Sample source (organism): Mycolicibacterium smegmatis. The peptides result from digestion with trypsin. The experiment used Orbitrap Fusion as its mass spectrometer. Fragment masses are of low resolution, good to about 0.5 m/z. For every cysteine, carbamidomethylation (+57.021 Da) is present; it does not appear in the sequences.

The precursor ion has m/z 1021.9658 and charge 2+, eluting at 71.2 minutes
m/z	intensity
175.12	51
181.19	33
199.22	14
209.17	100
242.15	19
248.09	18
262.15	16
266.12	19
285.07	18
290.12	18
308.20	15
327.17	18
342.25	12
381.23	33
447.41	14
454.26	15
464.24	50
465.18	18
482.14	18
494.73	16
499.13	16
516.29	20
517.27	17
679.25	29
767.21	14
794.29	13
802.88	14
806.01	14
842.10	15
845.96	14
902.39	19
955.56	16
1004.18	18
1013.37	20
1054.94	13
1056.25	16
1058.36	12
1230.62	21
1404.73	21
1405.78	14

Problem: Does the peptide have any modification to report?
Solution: None.

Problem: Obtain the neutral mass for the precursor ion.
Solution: 2041.917 Da, found by subtracting 1.00728 from the m/z and multiplying the difference by 2.

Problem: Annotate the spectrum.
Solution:
175.12 → y(1) +R
290.12 → y(2) +D
516.29 → y(4) +PE
679.25 → y(5) +Y
955.56 → y(7) +LY
1230.62 → y(9) +FQ
209.17 → b(2) +HA
266.12 → b(3) +G
381.23 → b(4) +D
482.14 → b(5) +T
248.09 → b(3)-H2O
464.24 → b(5)-H2O
181.19 → a(2)
454.26 → a(5)
465.18 → b(5)-H2O iso1

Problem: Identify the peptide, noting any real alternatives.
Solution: HAGDTPAYFQLYYPEDR
Confidence: 0.99

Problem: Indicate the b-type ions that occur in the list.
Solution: b2, b3, b4 and b5.

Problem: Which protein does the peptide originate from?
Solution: L-lactate 2-monooxygenase (MSMEI_3870, I7FNP4), residues 142 to 158.